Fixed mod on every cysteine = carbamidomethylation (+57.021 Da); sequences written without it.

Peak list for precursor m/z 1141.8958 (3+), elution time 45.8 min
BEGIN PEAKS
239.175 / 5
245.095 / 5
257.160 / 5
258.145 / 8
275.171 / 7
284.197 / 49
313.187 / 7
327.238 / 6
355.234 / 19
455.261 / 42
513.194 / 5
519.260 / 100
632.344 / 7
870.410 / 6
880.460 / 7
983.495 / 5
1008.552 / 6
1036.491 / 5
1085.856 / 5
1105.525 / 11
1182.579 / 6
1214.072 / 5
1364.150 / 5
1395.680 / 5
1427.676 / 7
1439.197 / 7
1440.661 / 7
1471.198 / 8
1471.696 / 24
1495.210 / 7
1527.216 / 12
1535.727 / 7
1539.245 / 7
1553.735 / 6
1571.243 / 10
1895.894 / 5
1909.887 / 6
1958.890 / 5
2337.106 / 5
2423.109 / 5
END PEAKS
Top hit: GLLAQSGADAIFAHIGYGENWEDKTFIPM(ox)QK
Estimated confidence: 90%
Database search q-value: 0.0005
Protein match: Carbohydrate binding family 25 (Cthe_3163, A3DK79)
Location: 32-62
Taxon: Acetivibrio thermocellus
Observed mass: 3422.666 Da
Fragment annotation: y4 519.26, b3 284.20, y4-CH4SO 455.26, y26²⁺+i 1471.70, b4 355.23, y2-NH3 258.15, y26²⁺ 1471.20, y25²⁺ 1427.68, y12-NH3 1535.73, y2 275.17, y5 632.34, y26-CH4SO²⁺ 1439.20, y7 880.46, internal LAQ 313.19, a4 327.24, y8 1008.55, y17²⁺ 1036.49, y16 1958.89, y25-CH4SO²⁺ 1395.68, y20²⁺ 1214.07, y2-H2O 257.16, internal PM(ox) 245.10

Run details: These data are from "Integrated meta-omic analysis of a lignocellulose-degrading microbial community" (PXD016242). Sample details: organism: SEM1b microbial consortium (Ruminiclostridium thermocellum, Coprothermobacter proteolyticus, Methanothermobacter thermautotrophicus and others); material: cells from culture; medium: spruce cellulose medium; time: 13 h. Proteolytic enzyme: trypsin. Fragmentation: HCD; instrument: Q Exactive.